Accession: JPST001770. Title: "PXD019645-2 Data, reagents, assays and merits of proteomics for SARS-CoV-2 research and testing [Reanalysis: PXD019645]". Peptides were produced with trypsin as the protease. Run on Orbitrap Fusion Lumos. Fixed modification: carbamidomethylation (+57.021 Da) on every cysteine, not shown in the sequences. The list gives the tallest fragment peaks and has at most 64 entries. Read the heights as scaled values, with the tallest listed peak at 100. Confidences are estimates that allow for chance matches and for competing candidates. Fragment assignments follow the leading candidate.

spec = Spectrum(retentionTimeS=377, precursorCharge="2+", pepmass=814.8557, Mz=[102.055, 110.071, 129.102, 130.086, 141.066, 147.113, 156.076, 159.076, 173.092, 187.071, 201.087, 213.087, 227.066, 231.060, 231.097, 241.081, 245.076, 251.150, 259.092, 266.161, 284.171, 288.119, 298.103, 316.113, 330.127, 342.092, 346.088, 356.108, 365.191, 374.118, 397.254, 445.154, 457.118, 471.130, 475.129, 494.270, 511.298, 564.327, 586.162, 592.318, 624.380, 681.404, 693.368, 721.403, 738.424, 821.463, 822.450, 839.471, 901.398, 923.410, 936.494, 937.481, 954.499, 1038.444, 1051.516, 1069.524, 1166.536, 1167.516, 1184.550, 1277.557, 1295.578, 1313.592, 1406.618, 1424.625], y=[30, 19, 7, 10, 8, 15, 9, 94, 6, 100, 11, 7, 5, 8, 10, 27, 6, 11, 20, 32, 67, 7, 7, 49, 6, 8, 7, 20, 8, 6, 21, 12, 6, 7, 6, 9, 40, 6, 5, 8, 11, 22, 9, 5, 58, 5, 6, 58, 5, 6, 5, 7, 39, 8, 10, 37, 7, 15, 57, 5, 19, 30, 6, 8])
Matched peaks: {"147.113": "y1 +K", "284.171": "y2 +H", "397.254": "y3 +L", "511.298": "y4 +N", "624.380": "y5 +I", "681.404": "y6 +G", "738.424": "y7 +G", "839.471": "y8 +T", "954.499": "y9 +D", "1069.524": "y10 +D", "1184.550": "y11 +D", "1313.592": "y12 +E", "187.071": "b2 +DA", "316.113": "b3 +E", "445.154": "b4 +E", "129.102": "y1-H2O", "130.086": "y1-NH3", "266.161": "y2-H2O", "494.270": "y4-NH3", "721.403": "y7-NH3", "821.463": "y8-H2O", "822.450": "y8-NH3", "936.494": "y9-H2O", "1051.516": "y10-H2O", "1166.536": "y11-H2O", "1167.516": "y11-NH3", "1295.578": "y12-H2O", "1424.625": "y13-H2O", "298.103": "b3-H2O", "159.076": "a2", "288.119": "a3", "173.092": "int(AE-CO)", "201.087": "int(AE)", "227.066": "int(ED-H2O)", "231.060": "int(DD)", "231.097": "int(EE-CO)", "241.081": "int(EE-H2O)", "245.076": "int(ED)", "251.150": "int(LH)", "259.092": "int(EE)", "330.127": "int(AEE)", "346.088": "int(DDD)", "356.108": "int(EED-H2O)", "365.191": "int(NLH)", "374.118": "int(EED)", "475.129": "int(EDDD)", "102.055": "immonium E", "110.071": "immonium H"}
Possible identities:
* DAEEDDDTGGINLHK	very high
Mods: none
Precursor mass error: +0.4 ppm
Share of listed intensity explained: 91%
Neutral mass: 1627.697 Da
Residues the ladder does not order: D1-A2